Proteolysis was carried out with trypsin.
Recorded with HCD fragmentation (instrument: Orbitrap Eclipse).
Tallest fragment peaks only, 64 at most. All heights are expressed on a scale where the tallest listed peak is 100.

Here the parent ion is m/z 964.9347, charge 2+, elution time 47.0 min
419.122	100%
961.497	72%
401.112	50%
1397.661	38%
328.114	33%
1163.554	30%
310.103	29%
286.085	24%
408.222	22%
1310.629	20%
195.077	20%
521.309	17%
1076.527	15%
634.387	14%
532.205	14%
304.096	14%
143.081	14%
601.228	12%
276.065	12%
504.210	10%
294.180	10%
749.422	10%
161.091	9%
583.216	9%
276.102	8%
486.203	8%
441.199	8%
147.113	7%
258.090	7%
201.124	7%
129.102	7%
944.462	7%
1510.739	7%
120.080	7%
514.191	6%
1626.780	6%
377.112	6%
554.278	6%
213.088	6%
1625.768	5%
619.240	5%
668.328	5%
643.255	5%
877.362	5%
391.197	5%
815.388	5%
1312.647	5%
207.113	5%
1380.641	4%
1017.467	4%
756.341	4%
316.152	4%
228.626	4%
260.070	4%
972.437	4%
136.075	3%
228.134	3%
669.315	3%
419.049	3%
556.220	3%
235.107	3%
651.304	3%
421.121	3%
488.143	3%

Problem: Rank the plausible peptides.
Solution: (+42.01)-TC(+57.02)DISFSDPDDLLNFK
Assignment confidence: 85%
Could also be: anything else (confidence 15%)

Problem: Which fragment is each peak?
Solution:
- y1, 147.11
- y2, 294.18
- y3, 408.22
- y4, 521.31
- y5, 634.39
- y6, 749.42
- y8, 961.50
- y9, 1076.53
- y10, 1163.55
- y11, 1310.63
- y12, 1397.66
- y13, 1510.74
- y14, 1625.77
- b2, 304.10
- b3, 419.12
- b4, 532.21
- b5, 619.24
- y1-H2O, 129.10
- y3-NH3, 391.20
- y8-NH3, 944.46
- y12-NH3, 1380.64
- b2-H2O, 286.09
- b3-H2O, 401.11
- b4-H2O, 514.19
- b5-H2O, 601.23
- a2, 276.10
- a4, 504.21
- int(IS), 201.12
- int(SF-CO), 207.11
- int(DP), 213.09
- int(LN), 228.13
- int(SF), 235.11
- int(C(+57.02)D), 276.07
- int(DIS), 316.15
- int(DPD), 328.11
- int(PDDL), 441.20
- int(PDDLL), 554.28
- int(PDDLLN), 668.33
- immonium F, 120.08
- y14 isotope, 1626.78

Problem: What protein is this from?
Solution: NEDD8-conjugating enzyme Ubc12 (UBE2M, P61081), residues 46 to 61.